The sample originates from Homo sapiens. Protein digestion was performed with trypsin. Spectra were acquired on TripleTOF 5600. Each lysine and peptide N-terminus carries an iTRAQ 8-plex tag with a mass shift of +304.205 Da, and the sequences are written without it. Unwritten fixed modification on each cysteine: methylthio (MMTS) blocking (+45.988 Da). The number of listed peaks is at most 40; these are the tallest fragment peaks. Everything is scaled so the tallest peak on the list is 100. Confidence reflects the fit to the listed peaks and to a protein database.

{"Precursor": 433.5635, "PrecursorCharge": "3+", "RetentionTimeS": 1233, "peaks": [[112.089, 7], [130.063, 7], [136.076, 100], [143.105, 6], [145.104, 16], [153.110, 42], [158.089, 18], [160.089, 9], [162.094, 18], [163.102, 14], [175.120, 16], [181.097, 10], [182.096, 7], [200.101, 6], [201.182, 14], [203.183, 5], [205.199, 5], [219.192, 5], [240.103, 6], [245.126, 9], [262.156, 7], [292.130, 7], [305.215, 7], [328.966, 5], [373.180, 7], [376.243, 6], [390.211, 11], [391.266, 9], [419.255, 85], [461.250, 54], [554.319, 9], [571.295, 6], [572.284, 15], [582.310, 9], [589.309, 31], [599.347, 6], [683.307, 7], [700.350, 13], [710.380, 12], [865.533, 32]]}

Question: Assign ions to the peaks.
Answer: {"136.076": "imm. Y", "419.255": "b1", "461.250": "y4", "589.309": "y5", "175.120": "y1", "572.284": "y5-NH3", "710.380": "b3", "390.211": "y3", "245.126": "y2-NH3", "391.266": "a1", "112.089": "imm. R-NH3", "262.156": "y2", "292.130": "int. YQ", "305.215": "whole tag", "373.180": "y3-NH3", "571.295": "y5-H2O"}

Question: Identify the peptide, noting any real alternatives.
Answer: NYQQAQSR
How sure: 99%